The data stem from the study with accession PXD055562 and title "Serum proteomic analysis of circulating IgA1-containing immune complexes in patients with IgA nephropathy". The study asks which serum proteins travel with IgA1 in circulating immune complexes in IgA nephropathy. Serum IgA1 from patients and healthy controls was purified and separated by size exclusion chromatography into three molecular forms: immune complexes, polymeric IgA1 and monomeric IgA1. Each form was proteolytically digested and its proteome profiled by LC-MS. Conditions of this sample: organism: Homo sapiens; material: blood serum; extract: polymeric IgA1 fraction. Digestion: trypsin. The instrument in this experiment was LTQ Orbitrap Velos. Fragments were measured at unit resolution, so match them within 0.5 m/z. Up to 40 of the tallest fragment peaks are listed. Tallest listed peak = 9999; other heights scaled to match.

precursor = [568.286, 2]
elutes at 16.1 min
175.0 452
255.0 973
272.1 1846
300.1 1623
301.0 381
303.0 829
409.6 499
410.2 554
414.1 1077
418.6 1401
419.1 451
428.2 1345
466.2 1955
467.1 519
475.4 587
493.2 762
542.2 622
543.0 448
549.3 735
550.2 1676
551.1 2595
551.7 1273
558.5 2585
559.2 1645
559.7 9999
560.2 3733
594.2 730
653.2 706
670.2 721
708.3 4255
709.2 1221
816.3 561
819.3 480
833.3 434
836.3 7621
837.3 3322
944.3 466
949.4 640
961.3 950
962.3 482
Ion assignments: y1 = 175.0 | y2 = 303.0 | y3 = 466.2 | y4 = 594.2 | y5 = 708.3 | y6 = 836.3 | y6++ = 418.6 | y7 = 949.4 | y7++ = 475.4 | b2 = 300.1 | b3 = 428.2 | b4 = 542.2 | b5 = 670.2 | b6 = 833.3 | b7 = 961.3 | y6-NH3 = 819.3 | b5-NH3 = 653.2 | b6-NH3 = 816.3 | b7-NH3 = 944.3 | a2 = 272.1 | p-H2O++ = 559.2 | p-NH3++ = 560.2 | y3 iso1 = 467.1 | y5 iso1 = 709.2 | y6 iso1 = 837.3 | b7 iso1 = 962.3
Proposed peptides:
* WLQNQYQR 0.99
Monoisotopic mass: 1134.5570 Da; Explained intensity: 62%; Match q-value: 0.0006; Residues whose order the peaks leave open: none